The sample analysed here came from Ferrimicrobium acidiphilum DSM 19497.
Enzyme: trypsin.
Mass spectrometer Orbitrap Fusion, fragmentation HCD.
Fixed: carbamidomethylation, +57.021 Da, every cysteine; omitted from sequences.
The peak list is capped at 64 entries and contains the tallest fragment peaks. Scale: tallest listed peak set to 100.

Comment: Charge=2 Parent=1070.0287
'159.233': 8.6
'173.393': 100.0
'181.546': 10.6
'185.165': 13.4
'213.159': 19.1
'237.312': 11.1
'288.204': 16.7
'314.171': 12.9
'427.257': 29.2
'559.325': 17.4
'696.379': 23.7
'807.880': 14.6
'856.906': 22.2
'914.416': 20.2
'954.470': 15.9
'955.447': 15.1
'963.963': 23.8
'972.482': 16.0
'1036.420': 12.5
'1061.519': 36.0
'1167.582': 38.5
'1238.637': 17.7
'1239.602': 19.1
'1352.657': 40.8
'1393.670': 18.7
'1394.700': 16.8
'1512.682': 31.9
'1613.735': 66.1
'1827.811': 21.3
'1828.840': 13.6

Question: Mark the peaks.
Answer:
mz,ion
288.204,y2
559.325,y5
696.379,y6
954.470,y8
1167.582,y10
1238.637,y11
1352.657,y12
1512.682,y13
1613.735,y14
856.906,y15 2+
1827.811,y16
914.416,y16 2+
963.963,y17 2+
213.159,b2
427.257,b4
972.482,b9
955.447,b9-NH3
185.165,a2
1061.519,precursor-NH3 2+
314.171,internal VVD

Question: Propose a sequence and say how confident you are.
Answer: LVVDVTCNAVNEEHAAELR 0.99

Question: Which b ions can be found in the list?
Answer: b2, b4 and b9.

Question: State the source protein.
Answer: NAD-dependent malic enzyme (FEAC_08740, A0A0D8FVY8), residues 49 to 67.

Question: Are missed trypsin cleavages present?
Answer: There are none.